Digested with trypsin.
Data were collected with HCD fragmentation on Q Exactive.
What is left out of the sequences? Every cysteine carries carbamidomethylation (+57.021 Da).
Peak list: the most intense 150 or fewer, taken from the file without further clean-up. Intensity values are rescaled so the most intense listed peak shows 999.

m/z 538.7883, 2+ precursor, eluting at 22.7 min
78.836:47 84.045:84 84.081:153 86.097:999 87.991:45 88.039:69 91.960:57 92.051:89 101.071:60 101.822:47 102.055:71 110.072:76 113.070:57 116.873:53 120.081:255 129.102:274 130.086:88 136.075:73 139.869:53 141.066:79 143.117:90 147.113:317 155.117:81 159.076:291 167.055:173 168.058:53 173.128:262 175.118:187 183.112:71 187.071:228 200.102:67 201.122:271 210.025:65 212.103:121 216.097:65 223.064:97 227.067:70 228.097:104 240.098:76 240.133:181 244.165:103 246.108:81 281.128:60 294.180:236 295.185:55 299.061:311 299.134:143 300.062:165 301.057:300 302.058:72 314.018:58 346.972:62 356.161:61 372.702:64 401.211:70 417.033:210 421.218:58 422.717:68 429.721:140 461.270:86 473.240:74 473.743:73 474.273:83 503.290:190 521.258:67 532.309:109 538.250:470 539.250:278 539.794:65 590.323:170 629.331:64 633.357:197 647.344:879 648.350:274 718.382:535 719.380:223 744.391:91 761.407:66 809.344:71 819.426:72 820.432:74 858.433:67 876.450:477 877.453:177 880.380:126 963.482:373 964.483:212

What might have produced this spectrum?
LSGTAGSGATVR
Conf.: high
Runners-up: n/a

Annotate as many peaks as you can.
[(86.097, "imm(L/I)"), (647.344, "y7"), (718.382, "y8"), (876.450, "y10"), (963.482, "y11"), (159.076, "internal-GT"), (648.350, "y7 13C"), (201.122, "b2"), (173.128, "a2"), (719.380, "y8 13C"), (964.483, "y11 13C"), (503.290, "y5"), (175.118, "y1"), (240.133, "b3-18"), (877.453, "y10 13C"), (590.323, "y6"), (429.721, "y10-18(2+)"), (228.097, "internal-SGT-18"), (246.108, "internal-SGT"), (141.066, "internal-GT-18"), (820.432, "y9 13C"), (473.240, "y11-18(2+)"), (473.743, "y11-18(2+) 13C"), (819.426, "y9"), (183.112, "b2-18"), (401.211, "y9-18(2+)"), (858.433, "y10-18"), (216.097, "internal-AGS"), (629.331, "y7-18")]

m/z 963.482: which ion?
Peak m/z 963.482 -> y11: the last 11 residues (SGTAGSGATVR), charge 1+.

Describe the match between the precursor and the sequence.
The calculated value is m/z 538.7884, and the resulting error is -0.1 ppm.

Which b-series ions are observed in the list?
b2.

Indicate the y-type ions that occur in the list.
y1, y5, y6, y7, y8, y9, y10 and y11.